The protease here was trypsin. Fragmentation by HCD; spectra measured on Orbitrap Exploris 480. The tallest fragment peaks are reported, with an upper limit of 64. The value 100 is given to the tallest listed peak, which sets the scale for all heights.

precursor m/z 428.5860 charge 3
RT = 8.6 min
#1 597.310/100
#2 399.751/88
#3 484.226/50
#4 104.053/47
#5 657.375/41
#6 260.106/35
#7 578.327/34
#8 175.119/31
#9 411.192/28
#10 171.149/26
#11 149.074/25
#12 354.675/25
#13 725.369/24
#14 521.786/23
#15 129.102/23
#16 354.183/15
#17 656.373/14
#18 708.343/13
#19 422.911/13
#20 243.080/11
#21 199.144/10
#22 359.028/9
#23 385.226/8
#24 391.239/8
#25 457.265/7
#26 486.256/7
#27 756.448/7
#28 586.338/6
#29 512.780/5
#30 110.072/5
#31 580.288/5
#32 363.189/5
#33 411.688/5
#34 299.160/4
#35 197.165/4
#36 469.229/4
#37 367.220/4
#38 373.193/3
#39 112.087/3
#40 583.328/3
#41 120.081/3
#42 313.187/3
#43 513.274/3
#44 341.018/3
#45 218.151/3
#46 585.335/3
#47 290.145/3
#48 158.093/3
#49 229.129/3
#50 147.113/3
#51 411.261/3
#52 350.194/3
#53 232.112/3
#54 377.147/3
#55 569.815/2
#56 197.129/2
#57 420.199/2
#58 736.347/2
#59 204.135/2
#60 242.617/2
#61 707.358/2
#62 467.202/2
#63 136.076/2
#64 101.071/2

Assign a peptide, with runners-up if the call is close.
KIEDPKERLR
Estimated confidence: almost certain, 99%
Also possible: n/a

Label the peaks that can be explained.
399.751 -> y6++ | 578.327 -> y9++ | 175.119 -> y1 | 521.786 -> y8++ | 422.911 -> parent-NH3+++ | 391.239 -> y6-NH3++ | 457.265 -> y7++ | 486.256 -> b4 | 512.780 -> y8-H2O++ | 469.229 -> b4-NH3 | 112.087 -> imm(R-NH3) | 513.274 -> y8-NH3++ | 158.093 -> y1-NH3 | 569.815 -> y9-NH3++
Likely also present: MQLGHDR (2+, m/z 428.71): 260.106 -> b2 | 290.145 -> y2 | 373.193 -> b3 | 484.226 -> y4 | 597.310 -> y5 | 725.369 -> y6